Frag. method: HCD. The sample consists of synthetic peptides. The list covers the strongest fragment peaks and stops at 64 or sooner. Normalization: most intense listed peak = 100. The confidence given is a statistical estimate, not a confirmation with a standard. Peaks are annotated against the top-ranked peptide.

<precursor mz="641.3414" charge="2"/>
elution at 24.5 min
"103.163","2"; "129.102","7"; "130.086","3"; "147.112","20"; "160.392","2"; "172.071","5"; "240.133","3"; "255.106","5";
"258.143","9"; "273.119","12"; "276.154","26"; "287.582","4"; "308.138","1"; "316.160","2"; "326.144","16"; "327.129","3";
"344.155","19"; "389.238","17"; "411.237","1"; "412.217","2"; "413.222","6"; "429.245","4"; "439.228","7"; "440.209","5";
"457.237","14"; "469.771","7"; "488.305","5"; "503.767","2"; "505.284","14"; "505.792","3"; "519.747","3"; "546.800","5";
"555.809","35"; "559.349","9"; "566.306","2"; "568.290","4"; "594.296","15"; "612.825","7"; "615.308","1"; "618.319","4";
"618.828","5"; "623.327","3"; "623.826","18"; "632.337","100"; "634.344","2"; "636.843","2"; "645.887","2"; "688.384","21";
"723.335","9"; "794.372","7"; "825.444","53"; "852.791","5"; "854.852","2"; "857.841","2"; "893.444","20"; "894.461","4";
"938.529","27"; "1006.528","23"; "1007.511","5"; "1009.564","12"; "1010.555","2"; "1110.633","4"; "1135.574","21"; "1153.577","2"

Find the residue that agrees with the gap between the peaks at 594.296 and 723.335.
Gap 129.039: glutamate (E), residue mass 129.043.

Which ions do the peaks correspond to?
y1-H2O 129.102, y1-NH3 130.086, y1 147.112, b2 172.071, b3-H2O 255.106, y2-H2O 258.143, b3 273.119, y2 276.154, a4 316.160, b4-H2O 326.144, b4-NH3 327.129, b4 344.155, y3 389.238, y7(2+) 413.222, a5 429.245, b5-H2O 439.228, b5-NH3 440.209, b5 457.237, y8(2+) 469.771, y4 488.305, b10(2+) 503.767, y9(2+) 505.284, y10-H2O(2+) 546.800, y10(2+) 555.809, y5 559.349, a6 566.306, b11(2+) 568.290, b6 594.296, y11(2+) 612.825, prec-H2O(2+) 632.337, y6 688.384, b7 723.335, b8 794.372, y7 825.444, b9 893.444, y8 938.529, b10 1006.528, y9 1009.564, b11 1135.574

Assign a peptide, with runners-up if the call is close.
GNTALHEAVIEK, confident